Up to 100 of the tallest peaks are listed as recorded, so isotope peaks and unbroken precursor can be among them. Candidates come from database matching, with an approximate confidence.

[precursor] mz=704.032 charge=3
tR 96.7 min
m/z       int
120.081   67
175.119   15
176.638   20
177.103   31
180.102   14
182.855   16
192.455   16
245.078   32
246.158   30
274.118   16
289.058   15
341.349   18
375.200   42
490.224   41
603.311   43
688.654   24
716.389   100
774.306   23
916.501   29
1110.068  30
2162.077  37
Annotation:
* 120.081 = immonium F
* 175.119 = y(1)
* 177.103 = a(2)
* 245.078 = internal-DE
* 246.158 = y(2)
* 274.118 = b(3)-H2O
* 375.200 = y(3)
* 490.224 = y(4)
* 603.311 = y(5)
* 716.389 = y(6)
* 916.501 = y(8)
Peptide matches:
#1 GFSFAIVDEIDSILIDEAR (90%)
Modifications: none; Bonds covered: 7 of 18; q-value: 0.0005; From protein: Protein translocase subunit SecA (secA, A0AAE6M922); Location: 203-221

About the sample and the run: The protease here was trypsin. MS/MS acquired on Q Exactive.